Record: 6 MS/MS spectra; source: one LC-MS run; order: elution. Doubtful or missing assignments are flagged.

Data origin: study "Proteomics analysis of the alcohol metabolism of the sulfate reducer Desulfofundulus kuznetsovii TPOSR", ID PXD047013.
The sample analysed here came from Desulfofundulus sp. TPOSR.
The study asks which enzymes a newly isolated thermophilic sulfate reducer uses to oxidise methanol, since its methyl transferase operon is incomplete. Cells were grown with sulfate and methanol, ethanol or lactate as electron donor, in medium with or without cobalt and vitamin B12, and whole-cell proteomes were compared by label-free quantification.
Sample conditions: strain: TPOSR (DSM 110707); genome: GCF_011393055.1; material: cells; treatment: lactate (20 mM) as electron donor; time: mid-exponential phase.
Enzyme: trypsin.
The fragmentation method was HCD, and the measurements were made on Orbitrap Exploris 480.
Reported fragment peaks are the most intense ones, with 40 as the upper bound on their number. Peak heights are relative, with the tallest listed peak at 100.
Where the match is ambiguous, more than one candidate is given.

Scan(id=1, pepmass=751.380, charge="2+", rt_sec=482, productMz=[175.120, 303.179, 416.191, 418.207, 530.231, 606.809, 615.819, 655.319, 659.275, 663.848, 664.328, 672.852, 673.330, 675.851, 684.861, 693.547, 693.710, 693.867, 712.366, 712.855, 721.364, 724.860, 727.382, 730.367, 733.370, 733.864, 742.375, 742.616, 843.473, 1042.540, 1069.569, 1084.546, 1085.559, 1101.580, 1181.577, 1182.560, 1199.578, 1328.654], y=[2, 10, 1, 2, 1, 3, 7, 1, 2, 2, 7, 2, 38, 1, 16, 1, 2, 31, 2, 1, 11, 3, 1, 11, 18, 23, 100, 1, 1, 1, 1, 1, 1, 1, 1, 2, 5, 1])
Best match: DGSRNEVAVRDGAR (0.99)
Modified residues: none
Monoisotopic mass: 1500.7393 Da
From protein: Protein translocase subunit SecE (secE, A0A1M6LZT0)
Location: 11-24
Observed mass: 1500.745 Da
Stretches of unproven order: G2-R4, V7-R10, G12-A13
Peak identities: 175.120 -> y_1 | 303.179 -> y_3 | 418.207 -> y_4 | 843.473 -> y_8 | 693.867 -> y_13²⁺ | 416.191 -> b_4 | 530.231 -> b_5 | 659.275 -> b_6 | 1084.546 -> b_10 | 1199.578 -> b_11 | 664.328 -> b_13²⁺ | 727.382 -> y_7-NH3 | 684.861 -> y_13-H2O²⁺ | 1181.577 -> b_11-H2O | 1182.560 -> b_11-NH3 | 655.319 -> b_13-H2O²⁺ | 742.375 -> p-H2O²⁺

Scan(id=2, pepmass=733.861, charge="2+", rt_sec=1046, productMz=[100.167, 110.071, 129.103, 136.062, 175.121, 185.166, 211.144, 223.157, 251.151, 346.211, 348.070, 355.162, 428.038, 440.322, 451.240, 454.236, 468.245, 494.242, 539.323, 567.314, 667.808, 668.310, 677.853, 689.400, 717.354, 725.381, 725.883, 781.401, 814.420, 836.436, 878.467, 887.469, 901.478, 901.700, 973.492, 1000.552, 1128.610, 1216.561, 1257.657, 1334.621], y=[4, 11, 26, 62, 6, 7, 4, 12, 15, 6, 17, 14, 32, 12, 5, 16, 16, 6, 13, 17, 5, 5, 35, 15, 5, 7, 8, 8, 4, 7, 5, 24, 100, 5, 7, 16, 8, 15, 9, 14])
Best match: HLGGEPLNMGDAGAK (0.60)
Observed mass: 1465.707 Da
Peak identities: 346.211 -> y_4 | 973.492 -> y_10 | 1216.561 -> y_13 | 251.151 -> b_2 | 494.242 -> b_5 | 129.103 -> y_1-H2O | 223.157 -> a_2 | 110.071 -> immonium H

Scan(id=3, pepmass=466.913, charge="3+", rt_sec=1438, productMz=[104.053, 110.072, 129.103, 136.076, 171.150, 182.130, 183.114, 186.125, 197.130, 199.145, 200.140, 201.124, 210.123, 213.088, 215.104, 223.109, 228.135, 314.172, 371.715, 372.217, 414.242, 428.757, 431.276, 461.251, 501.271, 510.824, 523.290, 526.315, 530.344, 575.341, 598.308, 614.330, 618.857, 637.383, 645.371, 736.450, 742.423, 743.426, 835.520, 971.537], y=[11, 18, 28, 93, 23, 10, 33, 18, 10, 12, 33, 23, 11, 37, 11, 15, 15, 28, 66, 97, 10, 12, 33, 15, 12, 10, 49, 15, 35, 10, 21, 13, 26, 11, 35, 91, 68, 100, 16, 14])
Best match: QLMDTLVHQASR (0.60)
Observed mass: 1397.717 Da
Peak identities: 461.251 -> y_4 | 598.308 -> y_5 | 104.053 -> immonium M | 110.072 -> immonium H
Probable second peptide in the scan: QVVVDIPDVAGRK, charge 3, m/z 465.94; its peaks: 228.135 -> b_2 | 431.276 -> y_4 | 530.344 -> y_5 | 645.371 -> y_6 | 742.423 -> y_7

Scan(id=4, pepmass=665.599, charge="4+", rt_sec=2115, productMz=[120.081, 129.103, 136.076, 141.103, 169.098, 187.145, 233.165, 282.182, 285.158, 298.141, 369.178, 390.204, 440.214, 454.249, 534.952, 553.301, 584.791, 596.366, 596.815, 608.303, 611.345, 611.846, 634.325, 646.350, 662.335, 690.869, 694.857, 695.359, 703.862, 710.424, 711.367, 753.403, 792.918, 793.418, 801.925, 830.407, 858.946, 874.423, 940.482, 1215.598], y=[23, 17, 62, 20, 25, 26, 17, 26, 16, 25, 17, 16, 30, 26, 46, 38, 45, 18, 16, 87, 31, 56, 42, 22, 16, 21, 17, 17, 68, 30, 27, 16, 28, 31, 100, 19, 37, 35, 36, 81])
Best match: GGLPAEAALYNPVDVLGDARADRYR (0.90)
Modified residues: none
Monoisotopic mass: 2658.3514 Da
From protein: Acetyltransferase (SAMN02745219_01243, A0A1M6ELP2)
Location: 309-333
Observed mass: 2658.367 Da
Stretches of unproven order: G1-L9, L16-D18, A19-R25
Peak identities: 454.249 -> y_7²⁺ | 596.815 -> y_10²⁺ | 646.350 -> y_11²⁺ | 703.862 -> y_12²⁺ | 753.403 -> y_13²⁺ | 801.925 -> y_14²⁺ | 534.952 -> y_14³⁺ | 858.946 -> y_15²⁺ | 940.482 -> y_16²⁺ | 662.335 -> y_5-H2O | 694.857 -> y_12-H2O²⁺ | 792.918 -> y_14-H2O²⁺ | 793.418 -> y_14-NH3²⁺ | 141.103 -> internal PA-CO | 169.098 -> internal PA | 282.182 -> internal LPA | 298.141 -> internal PAE | 369.178 -> internal PAEA | 440.214 -> internal PAEAA | 553.301 -> internal PAEAAL | 136.076 -> immonium Y | 695.359 -> y_12-H2O²⁺ 13C

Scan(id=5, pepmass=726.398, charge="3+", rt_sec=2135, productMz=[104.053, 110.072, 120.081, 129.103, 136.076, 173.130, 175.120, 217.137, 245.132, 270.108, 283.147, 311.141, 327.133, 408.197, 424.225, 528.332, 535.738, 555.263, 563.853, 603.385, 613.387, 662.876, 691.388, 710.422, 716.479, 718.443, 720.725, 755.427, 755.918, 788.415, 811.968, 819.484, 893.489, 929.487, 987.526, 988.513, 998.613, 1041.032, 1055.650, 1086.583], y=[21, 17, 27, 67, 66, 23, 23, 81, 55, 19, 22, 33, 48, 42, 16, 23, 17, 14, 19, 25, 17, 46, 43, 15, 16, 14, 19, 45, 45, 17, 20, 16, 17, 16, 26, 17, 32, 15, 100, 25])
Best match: M[Oxidation]IFFIGAGPGDPELITVKGAK (0.90)
Modified residues: oxidation on M1
Monoisotopic mass: 2176.1602 Da
From protein: Cobalt-precorrin 4 C11-methyltransferase (SAMN02745219_00952, A0A1M6DL96)
Location: 1-21
Observed mass: 2176.172 Da
Stretches of unproven order: M1-F3, G6-A7, P9-D11, P12-L14, T16-K21
Peak identities: 603.385 -> y_6 | 716.479 -> y_7 | 1055.650 -> y_10 | 528.332 -> y_10²⁺ | 662.876 -> y_13²⁺ | 691.388 -> y_14²⁺ | 755.427 -> y_16²⁺ | 811.968 -> y_17²⁺ | 408.197 -> b_3 | 555.263 -> b_4 | 129.103 -> y_1-H2O | 720.725 -> p-NH3³⁺ | 270.108 -> internal PGD | 327.133 -> internal GPGD | 104.053 -> immonium M | 120.081 -> immonium F

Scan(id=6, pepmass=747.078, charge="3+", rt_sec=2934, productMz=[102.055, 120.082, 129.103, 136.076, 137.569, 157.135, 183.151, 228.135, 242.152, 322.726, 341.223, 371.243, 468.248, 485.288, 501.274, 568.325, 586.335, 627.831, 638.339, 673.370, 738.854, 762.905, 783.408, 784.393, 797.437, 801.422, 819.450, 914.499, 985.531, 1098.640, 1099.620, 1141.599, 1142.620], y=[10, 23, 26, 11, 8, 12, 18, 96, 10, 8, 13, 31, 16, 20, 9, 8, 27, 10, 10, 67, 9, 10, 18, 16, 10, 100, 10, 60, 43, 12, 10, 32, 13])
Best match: LNIPIEQFGELALQSTNPVR (0.99)
Modified residues: none
Monoisotopic mass: 2238.2008 Da
From protein: CoA-substrate-specific enzyme activase, putative (SAMN02745219_03170, A0A1M6LK93)
Location: 143-162
Observed mass: 2238.212 Da
Stretches of unproven order: L1-N2, P4-E10, P18-R20
Peak identities: 371.243 -> y_3 | 485.288 -> y_4 | 586.335 -> y_5 | 673.370 -> y_6 | 801.422 -> y_7 | 914.499 -> y_8 | 985.531 -> y_9 | 1098.640 -> y_10 | 228.135 -> b_2 | 341.223 -> b_3 | 1141.599 -> b_10 | 568.325 -> y_5-H2O | 783.408 -> y_7-H2O | 784.393 -> y_7-NH3 | 242.152 -> internal LQ | 468.248 -> internal PIEQ | 102.055 -> immonium E | 120.082 -> immonium F